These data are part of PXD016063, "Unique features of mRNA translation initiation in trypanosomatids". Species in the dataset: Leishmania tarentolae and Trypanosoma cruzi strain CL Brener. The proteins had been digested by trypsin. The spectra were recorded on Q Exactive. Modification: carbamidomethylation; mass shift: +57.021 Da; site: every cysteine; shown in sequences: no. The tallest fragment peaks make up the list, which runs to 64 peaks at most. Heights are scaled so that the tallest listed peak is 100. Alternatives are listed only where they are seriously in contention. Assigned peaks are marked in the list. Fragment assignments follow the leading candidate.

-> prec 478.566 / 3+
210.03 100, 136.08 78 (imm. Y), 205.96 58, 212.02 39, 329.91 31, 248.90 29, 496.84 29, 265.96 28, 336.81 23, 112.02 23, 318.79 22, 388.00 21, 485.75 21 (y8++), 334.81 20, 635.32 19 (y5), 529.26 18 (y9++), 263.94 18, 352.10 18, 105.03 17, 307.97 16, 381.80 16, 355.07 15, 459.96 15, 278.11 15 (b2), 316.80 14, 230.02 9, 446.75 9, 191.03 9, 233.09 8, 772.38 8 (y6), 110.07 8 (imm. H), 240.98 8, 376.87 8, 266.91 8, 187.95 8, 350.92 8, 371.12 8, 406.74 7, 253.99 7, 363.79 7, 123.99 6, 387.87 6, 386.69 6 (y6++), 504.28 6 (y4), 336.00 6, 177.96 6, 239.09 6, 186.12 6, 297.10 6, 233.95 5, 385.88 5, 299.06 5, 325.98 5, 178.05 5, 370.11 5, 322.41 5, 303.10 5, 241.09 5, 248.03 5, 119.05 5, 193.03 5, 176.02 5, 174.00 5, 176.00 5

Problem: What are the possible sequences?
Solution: YNVSPTHMSLRE
Certainty: 99%

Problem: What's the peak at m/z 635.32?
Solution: The ion at m/z 635.32 is y5, corresponding to the last 5 residues (MSLRE), charge 1+.

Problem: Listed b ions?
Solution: b2.

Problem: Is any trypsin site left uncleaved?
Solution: Missed after R11; count 1.